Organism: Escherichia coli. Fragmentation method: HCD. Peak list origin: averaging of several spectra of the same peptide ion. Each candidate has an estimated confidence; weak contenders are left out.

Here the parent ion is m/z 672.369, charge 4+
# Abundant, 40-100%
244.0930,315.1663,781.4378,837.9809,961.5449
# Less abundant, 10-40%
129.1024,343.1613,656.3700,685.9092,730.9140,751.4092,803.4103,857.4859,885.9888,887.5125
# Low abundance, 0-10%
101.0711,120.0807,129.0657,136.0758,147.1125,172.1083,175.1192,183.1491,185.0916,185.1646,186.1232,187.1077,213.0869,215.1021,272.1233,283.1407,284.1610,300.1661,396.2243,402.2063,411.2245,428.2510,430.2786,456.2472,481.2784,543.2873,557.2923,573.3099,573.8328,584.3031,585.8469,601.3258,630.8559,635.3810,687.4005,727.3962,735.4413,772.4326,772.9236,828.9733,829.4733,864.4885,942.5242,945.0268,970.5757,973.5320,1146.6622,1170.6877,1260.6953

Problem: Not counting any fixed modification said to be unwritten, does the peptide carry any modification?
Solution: Yes, this peptide carries oxidation on M7.

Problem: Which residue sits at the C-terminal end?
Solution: Residue: arginine (R).

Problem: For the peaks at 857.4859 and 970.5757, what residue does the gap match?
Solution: Gap: 113.0898 | Match: leucine or isoleucine (L/I) | Residue mass: 113.0841

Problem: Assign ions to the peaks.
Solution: 101.0711 -> imm(Q); 120.0807 -> b2-NH3 2+; 175.1192 -> y1; 402.2063 -> b7 2+; 543.2873 -> b5; 573.3099 -> y5; 585.8469 -> y11 2+; 635.3810 -> y12 2+; 656.3700 -> b6; 685.9092 -> y13 2+; 735.4413 -> y14 2+; 803.4103 -> b7; 857.4859 -> y8; 885.9888 -> y17 2+; 942.5242 -> y18 2+; 970.5757 -> y9; 1170.6877 -> y11

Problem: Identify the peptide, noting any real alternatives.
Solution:
* RVGETLM(+15.99)IGDEVTVTVLGVKGNQVR (prob. 99%)

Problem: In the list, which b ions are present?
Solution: b5, b6 and b7.

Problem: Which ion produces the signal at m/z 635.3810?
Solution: m/z 635.3810: y12 2+, the last 12 residues (VTVLGVKGNQVR), charge 2+.

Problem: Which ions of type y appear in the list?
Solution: y1, y5, y8, y9, y11, y12, y13, y14, y17 and y18.